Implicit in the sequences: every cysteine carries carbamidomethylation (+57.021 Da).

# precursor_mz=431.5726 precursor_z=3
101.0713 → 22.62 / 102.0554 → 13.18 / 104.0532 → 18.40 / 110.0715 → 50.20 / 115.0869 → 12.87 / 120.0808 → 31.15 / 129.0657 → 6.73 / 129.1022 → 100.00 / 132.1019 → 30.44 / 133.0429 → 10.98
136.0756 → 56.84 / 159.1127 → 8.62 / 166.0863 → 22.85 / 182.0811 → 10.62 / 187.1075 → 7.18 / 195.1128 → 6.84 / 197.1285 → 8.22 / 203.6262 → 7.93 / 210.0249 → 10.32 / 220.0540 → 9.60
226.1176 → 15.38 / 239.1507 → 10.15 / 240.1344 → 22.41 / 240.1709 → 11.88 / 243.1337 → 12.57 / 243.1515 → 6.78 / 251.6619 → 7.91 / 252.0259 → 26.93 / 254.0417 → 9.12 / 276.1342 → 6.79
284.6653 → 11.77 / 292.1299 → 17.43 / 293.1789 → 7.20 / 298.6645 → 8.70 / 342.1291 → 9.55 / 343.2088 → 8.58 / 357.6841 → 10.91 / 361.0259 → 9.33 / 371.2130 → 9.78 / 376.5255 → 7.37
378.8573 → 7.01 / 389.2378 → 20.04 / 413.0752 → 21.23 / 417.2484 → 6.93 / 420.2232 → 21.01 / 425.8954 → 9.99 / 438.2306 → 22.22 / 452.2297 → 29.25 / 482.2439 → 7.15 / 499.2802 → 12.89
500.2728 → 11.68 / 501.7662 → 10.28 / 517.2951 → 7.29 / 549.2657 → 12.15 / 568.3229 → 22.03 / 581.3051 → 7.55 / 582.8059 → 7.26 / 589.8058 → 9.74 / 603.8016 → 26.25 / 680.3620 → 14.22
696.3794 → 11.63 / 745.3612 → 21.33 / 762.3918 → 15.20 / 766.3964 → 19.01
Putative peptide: KKMPQYQKEL
Reliability: very high, 99%
Alternatives: none in contention
Modified residues: none; Elemental formula: C58H97N15O16S; Matched intensity: 40%; Bond coverage: 7 of 9; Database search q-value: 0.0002; Stretches of unproven order: M3-P4, K8-E9
Interpreted peaks: y1 132.1019, y3 389.2378, y4 517.2951, y5 680.3620, y9²⁺ 582.8059, b2²⁺ 129.1022, b4²⁺ 243.1515, b9²⁺ 581.3051, y2-H2O 243.1337, y4-H2O 499.2802, y4-NH3 500.2728, b2-NH3 240.1709, b3-NH3 371.2130, b5-NH3²⁺ 298.6645, precursor-NH3³⁺ 425.8954, internal-YQK 420.2232, internal-YQKE 549.2657, Q immonium 101.0713, E immonium 102.0554, M immonium 104.0532, Y immonium 136.0756

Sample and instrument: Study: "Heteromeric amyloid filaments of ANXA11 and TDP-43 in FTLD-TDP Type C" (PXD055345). In terms of species, the sample is from Homo sapiens. Sarkosyl-insoluble filaments, HFIP disassembly, urea, reduction/alkylation, chymotrypsin digestion, STAGE-tip fractionation (5-60% MeCN), nanoLC C18, Q Exactive Plus, DDA top15. The protease here was chymotrypsin. Fragment spectra were generated by HCD and measured on Q Exactive Plus.